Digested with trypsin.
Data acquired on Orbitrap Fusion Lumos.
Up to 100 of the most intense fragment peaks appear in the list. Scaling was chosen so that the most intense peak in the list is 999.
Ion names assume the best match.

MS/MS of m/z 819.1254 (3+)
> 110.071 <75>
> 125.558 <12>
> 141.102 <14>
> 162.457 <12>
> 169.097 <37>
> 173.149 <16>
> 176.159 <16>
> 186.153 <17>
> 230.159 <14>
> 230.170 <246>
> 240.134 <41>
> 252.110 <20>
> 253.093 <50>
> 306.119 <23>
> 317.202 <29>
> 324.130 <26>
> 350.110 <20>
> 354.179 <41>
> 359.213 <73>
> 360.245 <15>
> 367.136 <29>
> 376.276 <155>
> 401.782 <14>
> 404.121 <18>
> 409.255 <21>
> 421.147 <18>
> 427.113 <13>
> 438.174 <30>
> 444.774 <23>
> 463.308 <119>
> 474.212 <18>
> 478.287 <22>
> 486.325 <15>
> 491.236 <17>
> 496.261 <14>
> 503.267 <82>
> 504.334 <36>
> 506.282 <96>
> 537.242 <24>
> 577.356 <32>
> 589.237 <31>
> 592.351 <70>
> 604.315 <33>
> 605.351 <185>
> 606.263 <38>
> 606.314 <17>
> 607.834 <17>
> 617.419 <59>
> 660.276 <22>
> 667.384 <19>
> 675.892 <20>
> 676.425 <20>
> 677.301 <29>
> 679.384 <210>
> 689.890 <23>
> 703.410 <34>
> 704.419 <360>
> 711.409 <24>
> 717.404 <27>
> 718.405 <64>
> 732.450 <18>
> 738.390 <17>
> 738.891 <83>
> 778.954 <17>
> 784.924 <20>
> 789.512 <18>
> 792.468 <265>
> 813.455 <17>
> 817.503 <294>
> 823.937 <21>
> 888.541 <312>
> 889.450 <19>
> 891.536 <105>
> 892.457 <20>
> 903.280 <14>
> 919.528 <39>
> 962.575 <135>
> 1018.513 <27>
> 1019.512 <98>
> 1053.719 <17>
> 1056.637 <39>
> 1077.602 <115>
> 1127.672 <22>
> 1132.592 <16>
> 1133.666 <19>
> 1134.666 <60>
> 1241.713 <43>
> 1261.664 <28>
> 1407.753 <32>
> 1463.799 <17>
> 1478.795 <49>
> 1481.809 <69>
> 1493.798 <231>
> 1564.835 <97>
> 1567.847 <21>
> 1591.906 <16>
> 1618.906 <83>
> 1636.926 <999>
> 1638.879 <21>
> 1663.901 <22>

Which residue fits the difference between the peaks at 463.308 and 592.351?
The gap is 129.043, which matches glutamate (E), residue mass 129.043.

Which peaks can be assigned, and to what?
ion	m/z
y1 +K(+229.16)	376.276
y2 +S	463.308
y3 +E	592.351
y4 +S	679.384
y5 +L	792.468
y6 +V	891.536
y7 +A	962.575
y8 +D	1077.602
y9++ +H	607.834
y14	1638.879
b1 +(+229.16)-E	359.213
b2 +F	506.282
b3 +V	605.351
b4 +V	704.419
b5 +I	817.503
b6 +A	888.541
b8 +PA	1056.637
b9 +A	1127.672
b10 +N	1241.713
b11++ +H	689.890
b12 +D	1493.798
b13 +A	1564.835
b14 +V	1663.901
b12-NH3++	738.891
b14-NH3++	823.937
a2	478.287
a3	577.356
a4	676.425
a5	789.512
p-NH3+++	813.455
int(AP-CO)	141.102
int(AP)	169.097
int(APA)	240.134
int(NH)	252.110
int(HD)	253.093
int(HDA)	324.130
int(PAAN)	354.179
int(NHD)	367.136
int(ANHD)	438.174
int(PAANH)	491.236
int(PAANHD)	606.263
Imm-H	110.071
cleaved tag	230.170

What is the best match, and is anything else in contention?
(+229.16)-EFVVIAPAANHDAVLSESK(+229.16) (very high, 99%)

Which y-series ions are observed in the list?
y1, y2, y3, y4, y5, y6, y7, y8, y9 and y14.